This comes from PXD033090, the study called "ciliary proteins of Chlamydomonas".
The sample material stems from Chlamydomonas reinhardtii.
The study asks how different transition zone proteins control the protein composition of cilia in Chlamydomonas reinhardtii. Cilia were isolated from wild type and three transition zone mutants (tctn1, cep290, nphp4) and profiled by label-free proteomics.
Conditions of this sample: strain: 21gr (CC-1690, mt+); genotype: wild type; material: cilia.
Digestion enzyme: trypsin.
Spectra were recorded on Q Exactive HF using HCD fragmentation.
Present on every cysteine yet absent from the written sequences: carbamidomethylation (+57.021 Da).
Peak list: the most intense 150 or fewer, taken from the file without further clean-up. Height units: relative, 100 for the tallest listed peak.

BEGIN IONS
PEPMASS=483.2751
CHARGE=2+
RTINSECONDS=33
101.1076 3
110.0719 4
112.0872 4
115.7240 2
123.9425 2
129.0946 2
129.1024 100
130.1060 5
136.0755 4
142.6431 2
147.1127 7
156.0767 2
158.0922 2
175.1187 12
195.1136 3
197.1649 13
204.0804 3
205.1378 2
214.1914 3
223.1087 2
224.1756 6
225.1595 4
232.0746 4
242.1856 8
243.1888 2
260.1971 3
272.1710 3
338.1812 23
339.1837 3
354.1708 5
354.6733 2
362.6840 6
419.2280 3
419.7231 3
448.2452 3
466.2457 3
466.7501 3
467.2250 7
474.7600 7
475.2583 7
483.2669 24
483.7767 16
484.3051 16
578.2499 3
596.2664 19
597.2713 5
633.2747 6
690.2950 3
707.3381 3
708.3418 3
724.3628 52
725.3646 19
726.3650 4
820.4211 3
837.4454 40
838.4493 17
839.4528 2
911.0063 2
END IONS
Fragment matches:
| m/z | ion |
|---|---|
| 175.1187 | y1 |
| 338.1812 | y2 |
| 467.2250 | y3 |
| 596.2664 | y4 |
| 724.3628 | y5 |
| 362.6840 | y5++ |
| 837.4454 | y6 |
| 419.2280 | y6++ |
| 242.1856 | b2 |
| 158.0922 | y1-NH3 |
| 578.2499 | y4-H2O |
| 707.3381 | y5-NH3 |
| 354.1708 | y5-NH3++ |
| 820.4211 | y6-NH3 |
| 224.1756 | b2-H2O |
| 225.1595 | b2-NH3 |
| 101.1076 | a1 |
| 214.1914 | a2 |
| 474.7600 | prec-NH3++ |
| 112.0872 | Imm-R-NH3 |
| 136.0755 | Imm-Y |
| 243.1888 | b2 13C |
| 339.1837 | y2 13C |
| 354.6733 | y5-NH3++ 13C |
| 475.2583 | prec-NH3++ 13C |
| 597.2713 | y4 13C |
| 708.3418 | y5-NH3 13C |
| 725.3646 | y5 13C |
| 726.3650 | y5 13C2 |
| 838.4493 | y6 13C |
| 839.4528 | y6 13C2 |
Proposed peptides: {"KLKEEYR": "very high, 99%"}
Modifications: none; Monoisotopic mass: 964.5342 Da; Precursor error: +1.5 ppm; Matched intensity: 54%; Bond coverage: 6 of 6; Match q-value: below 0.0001; Protein: Flagellar associated protein (CHLRE_14g614850v5, A0A2K3CXH6)